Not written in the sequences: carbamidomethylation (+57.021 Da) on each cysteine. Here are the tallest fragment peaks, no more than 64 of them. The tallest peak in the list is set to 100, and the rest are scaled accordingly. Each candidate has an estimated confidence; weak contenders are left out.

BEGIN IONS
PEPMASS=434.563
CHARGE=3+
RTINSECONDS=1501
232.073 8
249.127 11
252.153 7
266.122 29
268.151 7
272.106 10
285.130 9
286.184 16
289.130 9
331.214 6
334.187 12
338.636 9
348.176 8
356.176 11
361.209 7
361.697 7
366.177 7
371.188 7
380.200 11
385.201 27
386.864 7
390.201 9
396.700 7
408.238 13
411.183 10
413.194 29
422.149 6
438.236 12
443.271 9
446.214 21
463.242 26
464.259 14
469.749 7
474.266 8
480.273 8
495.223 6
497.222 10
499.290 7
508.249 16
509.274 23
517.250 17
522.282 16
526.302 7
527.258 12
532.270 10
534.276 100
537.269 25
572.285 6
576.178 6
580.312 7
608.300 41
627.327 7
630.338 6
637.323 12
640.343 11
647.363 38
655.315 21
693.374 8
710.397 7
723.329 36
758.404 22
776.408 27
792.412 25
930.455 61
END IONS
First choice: GAHFIELACKR
Certainty: secure, 99%
Modified residues: only the fixed ones
Calculated mass: 1300.6710 Da
Intensity explained: 39%
Backbone bonds with an ion: 6 of 10
Protein's organism: Caulobacter vibrioides
Fragment assignments: 534.276 y4, 647.363 y5, 413.194 b4, 266.122 b3, 776.408 y6, 463.242 y3, 758.404 y6-H2O, 446.214 y3-NH3, 655.315 b6, 517.250 y4-NH3, 286.184 y2-NH3, 527.258 int HFIE, 380.200 y6-NH3^2+, 390.201 int FIE, 630.338 y5-NH3

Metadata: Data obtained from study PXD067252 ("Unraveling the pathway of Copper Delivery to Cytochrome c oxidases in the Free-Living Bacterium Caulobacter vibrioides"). Taxonomy: Caulobacter vibrioides NA1000. Proteolysis: trypsin. These spectra were measured on timsTOF Pro.